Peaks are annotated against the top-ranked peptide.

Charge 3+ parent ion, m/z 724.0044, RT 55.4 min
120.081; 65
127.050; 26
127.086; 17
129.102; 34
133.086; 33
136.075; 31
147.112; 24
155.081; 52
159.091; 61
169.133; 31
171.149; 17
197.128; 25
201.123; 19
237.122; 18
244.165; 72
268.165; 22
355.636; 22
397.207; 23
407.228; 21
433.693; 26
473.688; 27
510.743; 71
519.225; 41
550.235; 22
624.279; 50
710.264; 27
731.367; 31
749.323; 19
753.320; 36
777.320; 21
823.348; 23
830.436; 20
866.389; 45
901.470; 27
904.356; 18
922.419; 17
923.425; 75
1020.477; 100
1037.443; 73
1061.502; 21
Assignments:
ion	m/z
y1 +K	147.112
y2 +P	244.165
y3 +Y	407.228
y5 +GC[Carbamidomethyl]	624.279
y6 +E	753.320
y8 +GL	923.425
y9 +P	1020.477
y9 2+	510.743
b5	550.235
b6 +C[Carbamidomethyl]	710.264
b6 2+	355.636
b7 +L	823.348
b8 +V	922.419
b9 +D	1037.443
b9 2+	519.225
y1-H2O	129.102
internal-PG-CO	127.086
internal-PG	155.081
internal-LPG	268.165
internal-PGLE	397.207
Imm-Y	136.075
Best candidate: [Carbamidomethyl]-NPSGHC[Carbamidomethyl]LVDLPGLEGC[Carbamidomethyl]YPK
Assignment confidence: 0.45
Alternative assignments: NPSGH[Carbamidomethyl]C[Carbamidomethyl]LVDLPGLEGC[Carbamidomethyl]YPK, probability 0.30
Positional isomers that this scan does not fully resolve.
Measured neutral mass: 2168.991 Da

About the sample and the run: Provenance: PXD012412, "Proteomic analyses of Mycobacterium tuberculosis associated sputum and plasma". Species listed for the study: Mycobacterium tuberculosis and Homo sapiens. Conditions of this sample: extract: FASP tryptic digest. Enzymatic digestion was performed using trypsin. Instrument and fragmentation method: Q Exactive, HCD.